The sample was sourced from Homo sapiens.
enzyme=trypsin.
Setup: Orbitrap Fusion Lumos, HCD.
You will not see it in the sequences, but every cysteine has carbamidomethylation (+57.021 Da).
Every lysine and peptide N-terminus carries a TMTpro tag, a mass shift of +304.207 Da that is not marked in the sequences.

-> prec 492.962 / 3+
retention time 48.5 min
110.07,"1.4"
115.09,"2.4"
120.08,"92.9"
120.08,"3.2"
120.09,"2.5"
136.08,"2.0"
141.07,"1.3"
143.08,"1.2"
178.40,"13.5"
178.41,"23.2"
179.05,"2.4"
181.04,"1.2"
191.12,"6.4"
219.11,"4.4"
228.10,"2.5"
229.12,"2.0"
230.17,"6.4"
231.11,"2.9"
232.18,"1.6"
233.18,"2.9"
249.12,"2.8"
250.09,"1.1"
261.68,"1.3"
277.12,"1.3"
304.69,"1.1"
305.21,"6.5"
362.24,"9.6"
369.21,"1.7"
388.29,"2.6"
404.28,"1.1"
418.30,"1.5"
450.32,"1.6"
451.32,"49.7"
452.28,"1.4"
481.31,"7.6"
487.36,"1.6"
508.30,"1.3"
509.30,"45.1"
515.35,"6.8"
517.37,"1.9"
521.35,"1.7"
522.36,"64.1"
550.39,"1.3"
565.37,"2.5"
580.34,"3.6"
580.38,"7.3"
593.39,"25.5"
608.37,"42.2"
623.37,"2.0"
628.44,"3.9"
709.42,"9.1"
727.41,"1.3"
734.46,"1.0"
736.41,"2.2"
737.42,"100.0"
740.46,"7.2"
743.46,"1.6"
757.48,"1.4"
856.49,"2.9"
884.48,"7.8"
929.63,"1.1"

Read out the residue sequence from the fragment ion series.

A precursor at m/z 492.962 with charge 3+ means a neutral mass of 1475.864 Da.

Here is the y series, read from the C-terminus and starting from water plus a proton (19.018):
y1 451.32: +432.30 = K(+304.21)
y2 522.36: +71.04 = A
y3 593.39: +71.03 = A
y4 740.46: +147.07 = F
From: last y ion; to: whole peptide (MH+); difference: 736.41 = an open gap

Reading from the N-terminal end, the b series starts at a proton (1.007):
b1 362.24: +361.23 = G with the terminal +304.21
b2 509.30: +147.06 = F
b3 608.37: +99.07 = V
b4 737.42: +129.05 = E
b5 884.48: +147.06 = F
Going from the last b ion to the whole peptide (MH+ minus water): 574.38 = an open gap

The match is the peptide GFVEFAAK. Its calculated mass is 1475.863 Da.

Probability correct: 99%
Peak assignments: 115.09 -> internal AA-CO, 120.08 -> F immonium, 143.08 -> internal AA, 191.12 -> internal FA-CO, 219.11 -> internal FA, 229.12 -> internal VE, 249.12 -> internal EF-CO, 261.68 -> y2 2+, 277.12 -> internal EF, 305.21 -> whole tag, 362.24 -> b1, 451.32 -> y1, 481.31 -> a2, 509.30 -> b2, 522.36 -> y2, 580.38 -> a3, 593.39 -> y3, 608.37 -> b3, 709.42 -> a4, 737.42 -> b4, 740.46 -> y4, 856.49 -> a5, 884.48 -> b5